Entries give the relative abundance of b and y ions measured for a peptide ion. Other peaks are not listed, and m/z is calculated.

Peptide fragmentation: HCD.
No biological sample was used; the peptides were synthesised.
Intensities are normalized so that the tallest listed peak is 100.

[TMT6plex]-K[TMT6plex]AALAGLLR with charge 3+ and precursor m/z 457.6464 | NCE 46
175.119	100 [y1]
288.203	9 [y2]
294.218	19 [b1(2+)]
329.736	36 [b2(2+)]
365.255	82 [b3(2+)]
401.287	4 [y3]
421.797	72 [b4(2+)]
457.315	52 [b5(2+)]
458.309	15 [y4]
485.826	48 [b6(2+)]
529.346	20 [y5]
542.368	1 [b7(2+)]
587.428	9 [b1]
642.430	10 [y6]
658.465	10 [b2]
713.467	10 [y7]
729.502	11 [b3]
784.504	20 [y8]
842.586	6 [b4]
913.624	5 [b5]
970.645	6 [b6]

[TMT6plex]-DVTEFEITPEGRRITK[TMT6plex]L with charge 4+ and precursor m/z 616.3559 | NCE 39
132.102	3 [y1]
345.197	30 [b1]
358.243	7 [y7(3+)]
433.608	15 [y9(3+)]
444.266	18 [b2]
467.291	10 [y10(3+)]
489.360	10 [y2]
504.986	15 [y11(3+)]
536.861	12 [y7(2+)]
545.313	21 [b3]
548.000	5 [y12(3+)]
590.407	9 [y3]
597.023	11 [y13(3+)]
649.909	54 [y9(2+)]
674.356	100 [b4]
700.433	27 [y10(2+)]
756.975	22 [y11(2+)]
821.424	45 [b5]
950.467	61 [b6]

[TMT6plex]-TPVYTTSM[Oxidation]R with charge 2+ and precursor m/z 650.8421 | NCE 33
175.119	17 [y1]
331.218	100 [b1]
485.737	3 [y8(2+)]
510.234	1 [y4]
527.339	9 [b3]
611.282	2 [y5]
690.402	10 [b4]
774.345	3 [y6]
791.450	8 [b5]
892.498	6 [b6]
970.466	29 [y8]
979.530	6 [b7]
1126.565	1 [b8]

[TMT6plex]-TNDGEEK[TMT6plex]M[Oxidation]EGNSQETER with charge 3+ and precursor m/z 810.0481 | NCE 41
175.119	79 [y1]
304.162	10 [y2]
331.218	21 [b1]
405.209	30 [y3]
445.261	15 [b2]
534.252	9 [y4]
560.288	100 [b3]
616.830	24 [b7(2+)]
617.309	20 [b4]
662.310	11 [y5]
690.347	3 [b8(2+)]
746.352	28 [b5]
749.342	12 [y6]
754.869	3 [b9(2+)]
777.375	3 [y11(2+)]
783.380	14 [b10(2+)]
840.401	3 [b11(2+)]
863.385	8 [y7]
875.394	26 [b6]
883.917	3 [b12(2+)]
920.407	45 [y8]
1049.449	20 [y9]

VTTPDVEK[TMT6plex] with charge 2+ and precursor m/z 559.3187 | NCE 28
201.123	3 [b2]
376.276	8 [y1]
408.737	100 [y5(2+)]
459.261	46 [y6(2+)]
505.318	19 [y2]
604.387	9 [y3]
613.319	1 [b6]
719.414	6 [y4]
816.466	35 [y5]
917.514	3 [y6]

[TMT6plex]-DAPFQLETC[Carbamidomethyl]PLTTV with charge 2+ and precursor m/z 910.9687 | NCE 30
219.134	15 [y2]
320.182	17 [y3]
416.234	18 [b2]
530.318	73 [y5]
660.355	28 [b4]
788.414	75 [b5]
901.498	43 [b6]
1030.541	57 [b7]
1131.588	40 [b8]
1291.619	100 [b9]
1501.756	19 [b11]

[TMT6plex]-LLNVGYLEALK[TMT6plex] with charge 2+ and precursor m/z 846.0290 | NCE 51
343.254	100 [b1]
376.276	25 [y1]
456.338	42 [b2]
489.360	8 [y2]
560.397	6 [y3]
570.381	45 [b3]
669.450	8 [b4]
689.440	2 [y4]
726.471	14 [b5]
889.534	3 [b6]

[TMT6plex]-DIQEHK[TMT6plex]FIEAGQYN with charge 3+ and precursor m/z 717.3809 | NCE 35
133.061	100 [y1]
296.124	70 [y2]
345.197	67 [b1]
426.724	60 [b5(2+)]
458.281	30 [b2]
586.340	32 [b3]
605.353	68 [b6(2+)]
678.887	48 [b7(2+)]
715.382	38 [b4]
735.429	28 [b8(2+)]
799.951	33 [b9(2+)]
835.469	15 [b10(2+)]
852.441	8 [b5]
863.980	23 [b11(2+)]
928.009	18 [b12(2+)]

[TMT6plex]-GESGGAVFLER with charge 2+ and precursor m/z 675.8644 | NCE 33
175.119	89 [y1]
287.192	9 [b1]
304.162	6 [y2]
416.234	25 [b2]
417.246	7 [y3]
503.266	7 [b3]
560.288	6 [b4]
564.314	7 [y4]
617.309	14 [b5]
663.382	2 [y5]
688.346	66 [b6]
734.420	2 [y6]
787.415	100 [b7]
791.441	7 [y7]
848.462	14 [y8]
934.483	68 [b8]
935.495	44 [y9]
1047.567	30 [b9]
1064.537	9 [y10]
1176.610	40 [b10]

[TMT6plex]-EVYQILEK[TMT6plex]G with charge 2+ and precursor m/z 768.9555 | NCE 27
359.213	65 [b1]
433.297	62 [y2]
458.281	66 [b2]
562.340	33 [y3]
621.345	37 [b3]
675.424	55 [y4]
731.440	100 [b8(2+)]
749.403	48 [b4]
788.508	34 [y5]
862.487	36 [b5]
916.567	23 [y6]
975.571	19 [b6]
1079.630	36 [y7]
1104.614	23 [b7]
1178.698	20 [y8]

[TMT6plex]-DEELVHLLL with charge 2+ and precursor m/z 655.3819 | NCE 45
245.186	3 [y2]
345.197	12 [b1]
474.240	15 [b2]
476.750	7 [b6(2+)]
603.282	84 [b3]
716.366	100 [b4]
815.435	57 [b5]